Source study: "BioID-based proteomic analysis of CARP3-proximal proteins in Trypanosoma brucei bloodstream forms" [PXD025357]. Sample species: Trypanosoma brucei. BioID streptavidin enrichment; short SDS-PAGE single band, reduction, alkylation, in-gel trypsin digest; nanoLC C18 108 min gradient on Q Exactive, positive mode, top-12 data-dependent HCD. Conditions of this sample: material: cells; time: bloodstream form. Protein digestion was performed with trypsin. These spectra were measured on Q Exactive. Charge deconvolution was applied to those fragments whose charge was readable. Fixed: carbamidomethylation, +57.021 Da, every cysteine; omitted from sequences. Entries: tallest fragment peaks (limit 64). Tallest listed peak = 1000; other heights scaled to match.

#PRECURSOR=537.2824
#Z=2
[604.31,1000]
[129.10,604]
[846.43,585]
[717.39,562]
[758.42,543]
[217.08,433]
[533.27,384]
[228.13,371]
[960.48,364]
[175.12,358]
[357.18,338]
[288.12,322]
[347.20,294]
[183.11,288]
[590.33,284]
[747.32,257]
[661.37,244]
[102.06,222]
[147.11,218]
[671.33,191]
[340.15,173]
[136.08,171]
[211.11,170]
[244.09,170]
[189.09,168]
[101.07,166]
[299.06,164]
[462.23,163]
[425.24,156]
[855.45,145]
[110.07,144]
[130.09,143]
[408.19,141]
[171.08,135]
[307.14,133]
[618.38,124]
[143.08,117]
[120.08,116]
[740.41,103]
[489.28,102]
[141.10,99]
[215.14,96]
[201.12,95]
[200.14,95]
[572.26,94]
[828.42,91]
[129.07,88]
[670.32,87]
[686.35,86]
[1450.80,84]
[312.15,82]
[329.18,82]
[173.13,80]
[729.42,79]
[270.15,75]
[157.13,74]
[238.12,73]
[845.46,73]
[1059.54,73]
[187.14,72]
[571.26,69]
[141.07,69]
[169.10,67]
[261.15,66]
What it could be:
1) LNELAADATR	very high, 99%
PTMs: none | Chemical formula: C44H76N14O17 | Precursor error: -1.0 ppm | Matched intensity: 44% | Bond coverage: 8 of 9 | From protein: Methyltransferase (Tb07.15M23.210, Q57Y67) | Location: 496-505 | Protein's organism: Trypanosoma brucei | Neutral mass: 1072.550 Da
Assignments: immonium E (102.06), y1 (175.12), a2 (200.14), b2-NH3 (211.11), b2 (228.13), internal DAT (288.12), a3 (329.18), b3-NH3 (340.15), y3 (347.20), b3 (357.18), y4 (462.23), y5 (533.27), y6 (604.31), y7 (717.39), y8-H2O (828.42), y8 (846.43), y9 (960.48)